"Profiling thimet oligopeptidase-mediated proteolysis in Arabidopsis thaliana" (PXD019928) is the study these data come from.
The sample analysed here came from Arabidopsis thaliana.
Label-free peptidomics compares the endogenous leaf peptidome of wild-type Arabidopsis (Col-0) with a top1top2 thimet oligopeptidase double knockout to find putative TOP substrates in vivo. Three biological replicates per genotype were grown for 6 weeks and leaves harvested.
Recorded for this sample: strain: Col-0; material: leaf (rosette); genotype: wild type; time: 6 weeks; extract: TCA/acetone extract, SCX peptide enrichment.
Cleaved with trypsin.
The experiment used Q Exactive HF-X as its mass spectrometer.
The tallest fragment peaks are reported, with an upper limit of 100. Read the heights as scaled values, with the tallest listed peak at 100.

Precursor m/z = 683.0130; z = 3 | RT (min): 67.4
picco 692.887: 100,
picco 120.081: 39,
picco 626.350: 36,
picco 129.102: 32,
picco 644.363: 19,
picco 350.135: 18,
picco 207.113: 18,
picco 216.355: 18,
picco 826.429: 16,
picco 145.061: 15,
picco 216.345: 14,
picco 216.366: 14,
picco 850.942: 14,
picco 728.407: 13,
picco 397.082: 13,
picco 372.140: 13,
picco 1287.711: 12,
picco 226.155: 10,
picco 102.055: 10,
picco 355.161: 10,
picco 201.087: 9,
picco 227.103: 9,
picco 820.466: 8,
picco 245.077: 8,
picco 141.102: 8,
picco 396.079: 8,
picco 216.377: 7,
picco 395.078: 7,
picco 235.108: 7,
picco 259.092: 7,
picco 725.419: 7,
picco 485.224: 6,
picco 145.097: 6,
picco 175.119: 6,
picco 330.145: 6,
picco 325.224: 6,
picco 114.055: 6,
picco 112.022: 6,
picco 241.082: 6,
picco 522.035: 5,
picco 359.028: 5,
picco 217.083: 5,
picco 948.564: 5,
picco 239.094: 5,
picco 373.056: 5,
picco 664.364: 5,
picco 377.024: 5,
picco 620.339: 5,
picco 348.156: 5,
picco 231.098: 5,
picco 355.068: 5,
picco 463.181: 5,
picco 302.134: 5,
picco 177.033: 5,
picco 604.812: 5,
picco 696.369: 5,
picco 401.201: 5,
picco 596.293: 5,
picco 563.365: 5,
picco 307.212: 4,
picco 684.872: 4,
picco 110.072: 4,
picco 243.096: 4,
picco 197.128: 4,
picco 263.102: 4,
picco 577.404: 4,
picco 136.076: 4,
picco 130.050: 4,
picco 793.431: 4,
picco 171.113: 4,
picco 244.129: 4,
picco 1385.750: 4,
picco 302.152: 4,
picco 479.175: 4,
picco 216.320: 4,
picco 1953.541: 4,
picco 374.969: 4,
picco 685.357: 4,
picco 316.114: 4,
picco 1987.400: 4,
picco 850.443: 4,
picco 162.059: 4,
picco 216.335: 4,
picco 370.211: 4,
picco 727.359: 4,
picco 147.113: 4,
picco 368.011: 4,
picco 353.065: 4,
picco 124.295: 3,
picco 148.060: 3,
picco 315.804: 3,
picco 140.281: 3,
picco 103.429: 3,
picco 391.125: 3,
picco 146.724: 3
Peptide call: (+42.01)-ASFDEAPPGNAKAGEKIFR, 99%
Modifications: acetylation on the N-terminus
Formula: C91H139N25O29
Precursor error: +0.1 ppm
Intensity explained: 35%
Bonds covered: 11 of 18
Protein: Cytochrome c-1 (CYTC-1, O23138)
Protein's organism: Arabidopsis thaliana
Precursor neutral mass: 2046.017 Da
Ions assigned: 102.055 -> immonium E, 114.055 -> b1, 120.081 -> immonium F, 175.119 -> y1, 201.087 -> b2, 316.114 -> int DEA, 330.145 -> b3-H2O, 348.156 -> b3, 350.135 -> int SFD, 463.181 -> b4, 479.175 -> int SFDE, 563.365 -> y4, 644.363 -> y12(2+), 692.887 -> y13(2+), 728.407 -> y14(2+), 820.466 -> y7, 850.443 -> y16(2+), 948.564 -> y8, 1287.711 -> y12